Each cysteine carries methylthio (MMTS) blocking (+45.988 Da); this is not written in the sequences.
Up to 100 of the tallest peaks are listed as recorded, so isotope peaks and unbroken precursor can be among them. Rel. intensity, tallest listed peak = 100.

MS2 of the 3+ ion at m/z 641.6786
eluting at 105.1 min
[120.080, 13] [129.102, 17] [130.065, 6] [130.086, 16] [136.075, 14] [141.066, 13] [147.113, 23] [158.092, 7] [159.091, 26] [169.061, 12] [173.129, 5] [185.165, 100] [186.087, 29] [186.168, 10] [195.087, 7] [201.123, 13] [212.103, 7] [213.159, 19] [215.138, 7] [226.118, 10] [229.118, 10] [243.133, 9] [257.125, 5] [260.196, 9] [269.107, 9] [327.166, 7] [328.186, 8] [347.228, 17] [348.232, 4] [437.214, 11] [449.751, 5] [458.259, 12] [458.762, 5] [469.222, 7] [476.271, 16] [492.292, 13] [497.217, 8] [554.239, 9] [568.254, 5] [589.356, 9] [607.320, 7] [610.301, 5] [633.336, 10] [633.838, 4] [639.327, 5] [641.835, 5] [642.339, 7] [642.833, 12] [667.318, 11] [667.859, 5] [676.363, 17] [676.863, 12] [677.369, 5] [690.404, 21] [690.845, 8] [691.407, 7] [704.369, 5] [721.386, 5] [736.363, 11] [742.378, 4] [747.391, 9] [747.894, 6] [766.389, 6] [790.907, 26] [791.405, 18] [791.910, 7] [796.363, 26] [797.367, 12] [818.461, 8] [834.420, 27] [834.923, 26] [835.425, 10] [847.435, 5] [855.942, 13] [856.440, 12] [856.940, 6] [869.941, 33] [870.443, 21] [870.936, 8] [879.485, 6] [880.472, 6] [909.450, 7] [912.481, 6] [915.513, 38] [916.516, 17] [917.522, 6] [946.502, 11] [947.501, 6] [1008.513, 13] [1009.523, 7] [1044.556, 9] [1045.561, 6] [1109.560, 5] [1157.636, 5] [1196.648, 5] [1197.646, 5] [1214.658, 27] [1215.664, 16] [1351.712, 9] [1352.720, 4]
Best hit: VIDIMHGLEPQTIESLK (99%)
Theoretical neutral mass: 1922.0183 Da | Peptide ends: one end was not made by the enzyme
Assigned peaks: 129.102 [y1-H2O] | 130.086 [y1-NH3] | 147.113 [y1] | 173.129 [int(SL-CO)] | 185.165 [a2] | 186.168 [a2 M+1] | 195.087 [int(HG)] | 201.123 [int(SL)] | 213.159 [b2] | 215.138 [int(TI)] | 226.118 [int(PQ)] | 229.118 [int(ID)] | 243.133 [int(LE)] | 260.196 [y2] | 269.107 [int(MH)] | 327.166 [int(PQT)] | 328.186 [b3] | 347.228 [y3] | 348.232 [y3 M+1] | 437.214 [int(HGLE)] | 449.751 [y8-NH3++] | 458.259 [y8++] | 458.762 [y8++ M+1] | 476.271 [y4] | 497.217 [int(DIMH)] | 589.356 [y5] | 676.363 [y12++] | 676.863 [y12++ M+1] | 677.369 [y12++ M+2] | 690.404 [y6] | 691.407 [y6 M+1] | 766.389 [b7] | 818.461 [y7] | 855.942 [y15++] | 856.440 [y15++ M+1] | 856.940 [y15++ M+2] | 912.481 [y16++] | 915.513 [y8] | 916.516 [y8 M+1] | 917.522 [y8 M+2] | 1008.513 [b9] | 1009.523 [b9 M+1] | 1044.556 [y9] | 1045.561 [y9 M+1] | 1157.636 [y10] | 1196.648 [y11-H2O] | 1197.646 [y11-H2O M+1] | 1214.658 [y11] | 1215.664 [y11 M+1] | 1351.712 [y12] | 1352.720 [y12 M+1]

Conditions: Taxonomy: Marchantia polymorpha. Proteins were cut into peptides with trypsin. Fragment spectra were generated by HCD and measured on Orbitrap Exploris 480.